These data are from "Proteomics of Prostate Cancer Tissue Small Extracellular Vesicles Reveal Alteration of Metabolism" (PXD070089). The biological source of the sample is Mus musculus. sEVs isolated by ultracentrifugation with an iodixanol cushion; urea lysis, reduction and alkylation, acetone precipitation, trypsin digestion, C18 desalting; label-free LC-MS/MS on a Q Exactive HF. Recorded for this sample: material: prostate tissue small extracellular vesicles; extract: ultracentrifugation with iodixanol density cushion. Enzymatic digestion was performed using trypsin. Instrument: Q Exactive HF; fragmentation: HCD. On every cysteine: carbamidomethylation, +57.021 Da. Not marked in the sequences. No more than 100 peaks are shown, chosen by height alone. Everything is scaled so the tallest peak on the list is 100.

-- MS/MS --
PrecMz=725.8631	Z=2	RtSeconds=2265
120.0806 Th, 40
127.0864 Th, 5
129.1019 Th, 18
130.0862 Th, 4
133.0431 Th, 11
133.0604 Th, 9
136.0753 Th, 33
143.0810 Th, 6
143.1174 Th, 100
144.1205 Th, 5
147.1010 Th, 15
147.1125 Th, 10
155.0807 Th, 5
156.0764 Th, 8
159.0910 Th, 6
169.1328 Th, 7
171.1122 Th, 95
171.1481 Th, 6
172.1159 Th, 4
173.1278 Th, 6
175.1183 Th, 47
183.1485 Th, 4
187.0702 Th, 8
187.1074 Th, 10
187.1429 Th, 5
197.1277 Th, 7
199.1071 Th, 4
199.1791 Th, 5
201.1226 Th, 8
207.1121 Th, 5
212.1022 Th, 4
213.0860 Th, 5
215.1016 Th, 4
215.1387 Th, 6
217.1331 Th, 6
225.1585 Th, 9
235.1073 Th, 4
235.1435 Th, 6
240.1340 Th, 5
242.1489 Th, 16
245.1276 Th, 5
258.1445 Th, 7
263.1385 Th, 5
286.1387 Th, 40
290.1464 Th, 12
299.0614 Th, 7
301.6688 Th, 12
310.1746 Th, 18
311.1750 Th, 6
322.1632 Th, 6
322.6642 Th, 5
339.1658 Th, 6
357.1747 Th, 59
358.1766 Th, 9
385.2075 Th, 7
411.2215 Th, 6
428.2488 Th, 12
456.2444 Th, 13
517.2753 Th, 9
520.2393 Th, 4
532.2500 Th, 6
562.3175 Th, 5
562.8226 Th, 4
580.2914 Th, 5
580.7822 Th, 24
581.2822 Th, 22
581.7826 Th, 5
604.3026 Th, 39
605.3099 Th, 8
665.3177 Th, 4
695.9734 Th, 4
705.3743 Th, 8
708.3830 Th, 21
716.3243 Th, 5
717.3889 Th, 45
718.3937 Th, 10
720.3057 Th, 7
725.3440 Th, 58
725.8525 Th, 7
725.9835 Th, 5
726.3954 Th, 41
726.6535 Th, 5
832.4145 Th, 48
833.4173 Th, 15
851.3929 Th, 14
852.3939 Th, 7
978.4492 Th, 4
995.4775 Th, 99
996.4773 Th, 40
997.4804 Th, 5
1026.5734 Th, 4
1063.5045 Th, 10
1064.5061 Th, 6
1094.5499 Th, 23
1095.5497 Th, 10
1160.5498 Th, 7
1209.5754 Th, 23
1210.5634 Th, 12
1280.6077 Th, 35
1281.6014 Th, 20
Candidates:
#1 AVADVYDISNIDR (prob. 99%)
Modifications: none
Molecular formula: C62H99N17O23
Explained intensity: 62%
Protein match: Creatine kinase S-type, mitochondrial (Ckmt2, Q6P8J7)
Location: 363-375
Peptide ends: one end was not made by the enzyme
Order taken from the database: A1-V2, N10-I11
Matched peaks: 136.0753 imm. Y; 143.1174 a2; 144.1205 a2 isotope; 171.1122 b2; 172.1159 b2 isotope; 173.1278 int. IS-CO; 175.1183 y1; 187.0702 int. AD; 187.1074 int. DV-CO; 201.1226 int. IS; 215.1016 int. DV; 235.1435 int. VY-CO; 242.1489 b3; 263.1385 int. VY; 286.1387 int. VAD; 290.1464 y2; 339.1658 b4-H2O; 357.1747 b4; 358.1766 b4 isotope; 385.2075 int. VADV; 428.2488 a5; 456.2444 b5; 517.2753 y4; 604.3026 y5; 605.3099 y5 isotope; 716.3243 b7-H2O; 717.3889 y6; 718.3937 y6 isotope; 832.4145 y7; 833.4173 y7 isotope; 978.4492 y8-NH3; 995.4775 y8; 996.4773 y8 isotope; 997.4804 y8 2nd isotope; 1094.5499 y9; 1095.5497 y9 isotope; 1209.5754 y10; 1280.6077 y11; 1281.6014 y11 isotope